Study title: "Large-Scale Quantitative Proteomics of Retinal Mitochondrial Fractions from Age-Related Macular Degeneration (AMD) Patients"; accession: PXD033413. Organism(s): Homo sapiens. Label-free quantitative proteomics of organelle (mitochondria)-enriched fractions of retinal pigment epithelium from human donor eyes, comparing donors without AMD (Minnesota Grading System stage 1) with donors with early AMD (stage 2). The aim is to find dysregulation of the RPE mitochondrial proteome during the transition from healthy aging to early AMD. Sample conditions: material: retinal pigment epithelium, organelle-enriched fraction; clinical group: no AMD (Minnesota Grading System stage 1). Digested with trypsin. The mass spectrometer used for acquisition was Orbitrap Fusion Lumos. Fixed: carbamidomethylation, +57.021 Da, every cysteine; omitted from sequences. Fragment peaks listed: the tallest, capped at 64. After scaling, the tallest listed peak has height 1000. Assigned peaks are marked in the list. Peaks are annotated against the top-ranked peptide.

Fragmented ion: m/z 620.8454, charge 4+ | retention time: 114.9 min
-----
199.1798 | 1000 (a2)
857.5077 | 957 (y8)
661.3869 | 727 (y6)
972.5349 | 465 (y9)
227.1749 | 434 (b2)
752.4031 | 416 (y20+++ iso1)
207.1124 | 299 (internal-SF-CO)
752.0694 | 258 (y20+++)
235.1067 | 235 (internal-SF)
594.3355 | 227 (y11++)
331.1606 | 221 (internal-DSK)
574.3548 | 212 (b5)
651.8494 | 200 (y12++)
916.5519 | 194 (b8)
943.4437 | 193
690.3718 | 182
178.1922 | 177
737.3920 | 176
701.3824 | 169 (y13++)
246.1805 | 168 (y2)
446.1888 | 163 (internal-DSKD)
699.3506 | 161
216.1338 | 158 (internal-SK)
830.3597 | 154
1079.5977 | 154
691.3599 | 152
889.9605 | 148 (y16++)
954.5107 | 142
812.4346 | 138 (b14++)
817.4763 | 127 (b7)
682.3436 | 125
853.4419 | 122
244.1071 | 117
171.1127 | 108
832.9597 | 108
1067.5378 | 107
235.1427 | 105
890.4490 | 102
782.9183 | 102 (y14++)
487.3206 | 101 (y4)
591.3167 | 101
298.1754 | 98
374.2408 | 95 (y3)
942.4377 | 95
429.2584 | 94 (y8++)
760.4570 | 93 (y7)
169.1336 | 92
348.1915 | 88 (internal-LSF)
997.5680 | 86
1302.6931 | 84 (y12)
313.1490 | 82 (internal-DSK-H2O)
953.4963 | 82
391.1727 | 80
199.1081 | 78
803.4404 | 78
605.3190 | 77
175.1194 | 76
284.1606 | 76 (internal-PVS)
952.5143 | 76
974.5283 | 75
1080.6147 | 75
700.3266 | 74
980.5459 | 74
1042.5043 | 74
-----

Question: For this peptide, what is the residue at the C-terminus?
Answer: Lysine, K.

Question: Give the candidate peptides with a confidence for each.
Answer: LLSFLKDVYVDSKDPVSSLQVK
ID confidence: 0.99

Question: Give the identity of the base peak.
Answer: The m/z 199.1798 peak is a2, meaning the first 2 residues (LL), charge 1+, minus CO.